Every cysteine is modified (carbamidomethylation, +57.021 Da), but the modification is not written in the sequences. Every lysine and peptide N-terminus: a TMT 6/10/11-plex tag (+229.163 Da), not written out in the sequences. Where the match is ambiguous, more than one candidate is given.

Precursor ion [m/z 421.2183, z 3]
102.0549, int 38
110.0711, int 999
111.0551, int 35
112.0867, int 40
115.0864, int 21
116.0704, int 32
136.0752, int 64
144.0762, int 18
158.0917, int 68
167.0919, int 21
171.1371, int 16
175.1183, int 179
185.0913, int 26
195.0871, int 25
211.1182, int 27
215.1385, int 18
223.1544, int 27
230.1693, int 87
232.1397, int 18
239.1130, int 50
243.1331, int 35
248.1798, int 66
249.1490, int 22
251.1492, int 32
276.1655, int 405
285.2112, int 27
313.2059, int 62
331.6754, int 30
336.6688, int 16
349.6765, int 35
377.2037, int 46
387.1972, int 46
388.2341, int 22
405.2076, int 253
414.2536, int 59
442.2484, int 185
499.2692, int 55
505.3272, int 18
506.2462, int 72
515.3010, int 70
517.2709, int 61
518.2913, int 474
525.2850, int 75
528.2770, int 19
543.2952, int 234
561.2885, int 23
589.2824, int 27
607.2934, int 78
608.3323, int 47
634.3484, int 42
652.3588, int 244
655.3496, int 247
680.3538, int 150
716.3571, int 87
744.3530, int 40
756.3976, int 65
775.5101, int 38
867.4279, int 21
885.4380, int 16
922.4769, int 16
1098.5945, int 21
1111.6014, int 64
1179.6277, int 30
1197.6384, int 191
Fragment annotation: 110.0711 is immonium H, 518.2913 is y4, 276.1655 is y2, 405.2076 is y3, 655.3496 is y5, 543.2952 is b3-CH4SO, 442.2484 is b2-CH4SO, 175.1183 is y1, 680.3538 is b4-CH4SO, 716.3571 is a4, 230.1693 is cleaved tag, 607.2934 is b3, 506.2462 is b2, 158.0917 is y1-NH3, 756.3976 is y6, 239.1130 is int TH, 377.2037 is b1, 387.1972 is y3-H2O, 744.3530 is b4, 112.0867 is immonium R-NH3, 102.0549 is immonium E, 243.1331 is int LE, 251.1492 is int HL, 211.1182 is int TH-CO, 223.1544 is int HL-CO, 589.2824 is b3-H2O, 867.4279 is y7-H2O, 215.1385 is int LE-CO, 885.4380 is y7, 922.4769 is b6-CH4SO
Possible identities: {"M[Oxidation]ETHLETR": 0.99}
Elemental formula: C49[13C]4H89N14[15N]O18S
Calculated monoisotopic mass: 1260.6335 Da
Precursor mass error: -0.4 ppm
Bonds covered: 7 of 7
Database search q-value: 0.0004
Measured neutral mass: 1260.633 Da
Order not shown by the fragments: none

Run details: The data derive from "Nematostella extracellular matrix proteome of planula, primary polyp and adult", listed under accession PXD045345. The biological material was derived from Nematostella vectensis. Digestion enzyme: trypsin. Spectrometer: Q Exactive.